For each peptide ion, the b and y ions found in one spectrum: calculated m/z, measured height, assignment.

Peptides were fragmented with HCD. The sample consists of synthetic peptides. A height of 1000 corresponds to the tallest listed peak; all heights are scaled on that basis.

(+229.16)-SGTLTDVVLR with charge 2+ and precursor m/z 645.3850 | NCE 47
175.12=1000 [y1]
288.20=140 [y2]
317.20=160 [b1]
374.22=100 [b2]
387.27=70 [y3]
475.27=340 [b3]
486.34=480 [y4]
588.36=140 [b4]
601.37=40 [y5]
689.40=50 [b5]
702.41=20 [y6]
804.43=620 [b6]
815.50=20 [y7]
903.50=60 [b7]
973.57=20 [y9]
1002.57=10 [b8]

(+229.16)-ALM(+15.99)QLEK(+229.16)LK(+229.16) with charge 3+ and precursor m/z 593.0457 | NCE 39
301.21=820 [b1]
376.28=1000 [y1]
414.29=680 [b2]
423.81=980 [y3++]
488.33=350 [y4++]
489.36=570 [y2]
544.88=330 [y5++]
561.33=180 [b3]
608.91=400 [y6++]
644.89=150 [b7++]
682.42=90 [y7++]
689.39=110 [b4]
701.43=290 [b8++]
738.96=130 [y8++]
802.47=190 [b5]
846.62=90 [y3]
931.51=70 [b6]
975.66=120 [y4]
1088.74=60 [y5]

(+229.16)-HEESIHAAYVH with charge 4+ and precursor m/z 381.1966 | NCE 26
156.08=1000 [y1]
184.12=160 [b1++]
248.64=60 [b2++]
255.15=190 [y2]
280.64=30 [y5++]
313.16=130 [b3++]
321.50=270 [b6+++]
345.18=80 [b7+++]
349.17=160 [y6++]
356.68=320 [b4++]
367.23=380 [b1]
368.86=90 [b8+++]
405.72=20 [y7++]
413.22=40 [b5++]
418.21=180 [y3]
449.23=70 [y8++]
481.75=310 [b6++]
489.25=240 [y4]
496.27=80 [b2]
513.75=40 [y9++]
517.27=210 [b7++]
552.79=280 [b8++]
560.28=240 [y5]
578.28=30 [y10++]
625.31=110 [b3]
634.32=40 [b9++]
697.34=80 [y6]
712.35=500 [b4]
825.43=280 [b5]

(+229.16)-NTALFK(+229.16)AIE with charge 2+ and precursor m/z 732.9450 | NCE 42
148.06=20 [y1]
344.21=530 [b1]
345.22=70 [y4++]
445.26=550 [b2]
516.30=1000 [b3]
567.36=460 [b6++]
602.88=260 [b7++]
629.38=980 [b4]
659.42=60 [b8++]
689.44=440 [y4]
776.45=460 [b5]
836.51=240 [y5]
949.59=170 [y6]
1020.63=140 [y7]
1121.68=50 [y8]
1133.71=40 [b6]